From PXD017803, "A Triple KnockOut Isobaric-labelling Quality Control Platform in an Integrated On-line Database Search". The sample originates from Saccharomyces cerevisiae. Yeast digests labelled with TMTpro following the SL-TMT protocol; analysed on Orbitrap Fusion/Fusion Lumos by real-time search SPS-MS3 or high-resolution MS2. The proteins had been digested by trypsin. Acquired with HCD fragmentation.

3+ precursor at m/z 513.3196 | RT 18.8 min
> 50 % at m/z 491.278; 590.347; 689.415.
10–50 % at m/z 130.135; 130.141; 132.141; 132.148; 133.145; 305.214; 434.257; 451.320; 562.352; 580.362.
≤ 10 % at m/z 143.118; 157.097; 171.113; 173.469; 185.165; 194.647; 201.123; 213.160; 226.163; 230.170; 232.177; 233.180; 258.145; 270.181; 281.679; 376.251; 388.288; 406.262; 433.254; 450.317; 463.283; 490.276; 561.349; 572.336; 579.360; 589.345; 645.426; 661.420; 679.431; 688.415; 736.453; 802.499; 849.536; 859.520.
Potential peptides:
1. [+304.2054]-EGVVLGVEK[+304.2054]: very high
Modified residues: an iTRAQ 8-plex tag on the N-terminus and an iTRAQ 8-plex tag on K9 | Calculated mass: 1536.9337 Da | Error: +2.1 ppm | Matched intensity: 76% | Backbone bonds with an ion: 8 of 8 | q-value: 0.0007 | Source protein: Proteasome subunit alpha type-5 (PUP2, P32379) | Species: Saccharomyces cerevisiae | Neutral mass: 1536.937 Da | Order not shown by the fragments: none
Ions assigned:
590.347	b3
689.415	b4
491.278	b2
562.352	a3
451.320	y1
580.362	y2
434.257	b1
305.214	cleaved tag
736.453	y4
661.420	y3-H2O
859.520	b6
802.499	b5
281.679	y2-H2O++
679.431	y3
406.262	a1
171.113	internal LG
157.097	internal GV
185.165	internal VL-CO
226.163	y1++
213.160	internal VL
270.181	internal VLG
463.283	a2
849.536	y5
572.336	b3-H2O
143.118	internal LG-CO